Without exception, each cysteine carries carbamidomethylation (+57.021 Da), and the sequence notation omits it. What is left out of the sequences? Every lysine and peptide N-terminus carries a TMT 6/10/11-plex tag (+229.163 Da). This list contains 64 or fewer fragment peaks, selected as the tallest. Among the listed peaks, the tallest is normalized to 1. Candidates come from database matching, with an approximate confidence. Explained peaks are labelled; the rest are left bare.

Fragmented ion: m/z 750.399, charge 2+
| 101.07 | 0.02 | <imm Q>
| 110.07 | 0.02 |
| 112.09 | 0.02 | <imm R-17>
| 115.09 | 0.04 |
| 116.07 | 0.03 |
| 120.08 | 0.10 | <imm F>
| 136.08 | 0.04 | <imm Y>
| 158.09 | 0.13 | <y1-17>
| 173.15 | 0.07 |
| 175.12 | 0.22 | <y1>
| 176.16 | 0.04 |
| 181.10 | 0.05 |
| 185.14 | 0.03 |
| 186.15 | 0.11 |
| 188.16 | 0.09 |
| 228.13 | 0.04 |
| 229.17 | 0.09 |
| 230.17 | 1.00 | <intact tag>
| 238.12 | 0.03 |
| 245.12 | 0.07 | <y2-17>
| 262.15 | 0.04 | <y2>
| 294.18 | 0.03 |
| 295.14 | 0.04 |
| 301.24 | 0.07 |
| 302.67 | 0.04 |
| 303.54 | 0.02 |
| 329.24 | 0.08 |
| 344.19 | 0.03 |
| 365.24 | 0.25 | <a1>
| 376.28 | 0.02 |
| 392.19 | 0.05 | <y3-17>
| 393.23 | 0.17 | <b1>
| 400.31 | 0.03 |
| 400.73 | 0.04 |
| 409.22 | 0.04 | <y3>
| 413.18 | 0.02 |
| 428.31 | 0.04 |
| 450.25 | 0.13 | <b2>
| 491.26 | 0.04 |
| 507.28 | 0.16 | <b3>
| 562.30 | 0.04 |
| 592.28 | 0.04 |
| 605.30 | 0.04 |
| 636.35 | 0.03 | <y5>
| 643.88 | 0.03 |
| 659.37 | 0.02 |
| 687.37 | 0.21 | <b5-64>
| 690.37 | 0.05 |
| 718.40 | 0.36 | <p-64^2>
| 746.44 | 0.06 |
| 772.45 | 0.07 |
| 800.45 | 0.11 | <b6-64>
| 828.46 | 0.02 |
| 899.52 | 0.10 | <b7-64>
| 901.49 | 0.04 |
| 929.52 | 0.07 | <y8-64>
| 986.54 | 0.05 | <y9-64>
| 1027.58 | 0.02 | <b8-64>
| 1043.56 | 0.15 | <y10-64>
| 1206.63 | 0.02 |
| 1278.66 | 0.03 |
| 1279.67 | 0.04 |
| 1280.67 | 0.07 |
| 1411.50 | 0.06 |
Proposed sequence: YGGPM(ox)IVQFSR
Probability: 99%
Also possible: nothing close
Modifications: oxidation on M5; Chemical formula: C65[13C]4H107N16[15N]O18S; Calculated mass: 1498.7805 Da; Bonds covered: 7 of 10; Order not shown by the fragments: P4-I6, V7-Q8

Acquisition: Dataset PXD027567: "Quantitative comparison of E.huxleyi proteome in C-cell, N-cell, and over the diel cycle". Species: Emiliania huxleyi. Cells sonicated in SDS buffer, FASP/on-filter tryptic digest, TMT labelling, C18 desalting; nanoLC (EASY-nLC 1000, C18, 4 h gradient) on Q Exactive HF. Proteolytic enzyme: trypsin. Fragmentation: HCD; instrument: Q Exactive HF.